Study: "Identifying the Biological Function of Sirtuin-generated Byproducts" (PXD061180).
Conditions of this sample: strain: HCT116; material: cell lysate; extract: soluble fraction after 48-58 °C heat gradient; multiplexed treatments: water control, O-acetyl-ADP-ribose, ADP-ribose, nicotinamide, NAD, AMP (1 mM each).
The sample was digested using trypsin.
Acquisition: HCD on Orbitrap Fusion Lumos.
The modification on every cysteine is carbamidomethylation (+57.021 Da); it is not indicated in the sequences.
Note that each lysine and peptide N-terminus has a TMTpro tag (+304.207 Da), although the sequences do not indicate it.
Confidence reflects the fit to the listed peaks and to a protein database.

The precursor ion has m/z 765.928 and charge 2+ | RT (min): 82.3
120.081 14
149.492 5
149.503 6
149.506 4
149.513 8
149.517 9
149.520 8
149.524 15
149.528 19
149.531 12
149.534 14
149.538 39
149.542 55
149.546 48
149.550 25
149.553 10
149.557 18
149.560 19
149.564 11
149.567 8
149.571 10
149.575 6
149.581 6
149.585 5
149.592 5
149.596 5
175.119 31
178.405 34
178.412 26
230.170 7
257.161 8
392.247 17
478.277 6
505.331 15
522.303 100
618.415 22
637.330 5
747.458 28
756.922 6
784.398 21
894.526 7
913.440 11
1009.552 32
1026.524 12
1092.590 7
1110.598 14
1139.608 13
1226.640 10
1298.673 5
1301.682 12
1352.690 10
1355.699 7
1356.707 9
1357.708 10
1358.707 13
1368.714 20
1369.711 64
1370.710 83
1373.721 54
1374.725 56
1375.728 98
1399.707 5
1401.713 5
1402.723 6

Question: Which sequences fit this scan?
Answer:
1. SLIEFDTFVR (almost certain)

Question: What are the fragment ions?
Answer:
- F immonium, 120.081
- y1, 175.119
- y2-NH3, 257.161
- b1, 392.247
- b2, 505.331
- y4, 522.303
- b3, 618.415
- y5, 637.330
- b4, 747.458
- p-H2O 2+, 756.922
- y6, 784.398
- b5, 894.526
- y7, 913.440
- b6, 1009.552
- y8, 1026.524
- b7-H2O, 1092.590
- b7, 1110.598
- y9, 1139.608

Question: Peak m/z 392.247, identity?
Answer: The ion b1 accounts for m/z 392.247: the first residue (S), charge 1+.

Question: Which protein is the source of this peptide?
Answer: 2-hydroxyacyl-CoA lyase 2 (ILVBL, A1L0T0), residues 527 to 536.

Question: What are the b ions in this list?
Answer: b1, b2, b3, b4, b5, b6 and b7.

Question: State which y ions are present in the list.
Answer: y1, y4, y5, y6, y7, y8 and y9.